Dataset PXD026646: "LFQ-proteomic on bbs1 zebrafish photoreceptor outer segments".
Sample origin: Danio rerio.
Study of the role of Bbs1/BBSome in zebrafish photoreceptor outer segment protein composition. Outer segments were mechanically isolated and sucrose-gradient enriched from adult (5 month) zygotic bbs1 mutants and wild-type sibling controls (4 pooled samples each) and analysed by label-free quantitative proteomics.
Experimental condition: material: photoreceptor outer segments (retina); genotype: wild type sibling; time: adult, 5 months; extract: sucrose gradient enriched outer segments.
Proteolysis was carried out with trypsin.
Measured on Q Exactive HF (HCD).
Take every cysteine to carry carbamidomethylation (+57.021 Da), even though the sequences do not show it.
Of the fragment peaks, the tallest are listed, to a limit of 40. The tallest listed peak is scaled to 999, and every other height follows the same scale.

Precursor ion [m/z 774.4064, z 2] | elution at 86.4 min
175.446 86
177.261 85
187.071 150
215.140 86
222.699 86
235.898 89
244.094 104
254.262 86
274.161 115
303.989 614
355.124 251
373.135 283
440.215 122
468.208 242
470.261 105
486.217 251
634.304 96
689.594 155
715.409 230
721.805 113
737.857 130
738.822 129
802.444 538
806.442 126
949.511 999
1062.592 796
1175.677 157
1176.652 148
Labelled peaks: 715.409: y6+, 802.444: y7+, 949.511: y8+, 1062.592: y9+, 1175.677: y10+, 187.071: b2+, 244.094: b3+, 373.135: b4+, 486.217: b5+, 355.124: b4-H2O+, 468.208: b5-H2O+
Ranked matches: {"EGGEIIFSGIQEIR": 0.99}
Mods: none; Molecular formula: C68H110N18O23; Calculated monoisotopic mass: 1546.7991 Da; Cleavages seen: 7 of 13; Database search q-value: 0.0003; Source protein: Rp1-like 1b (rp1l1b, E7F542); Protein positions: 2800-2813; Observed mass: 1546.798 Da; Order not fixed by the main ion series: E1-G2, G9-R14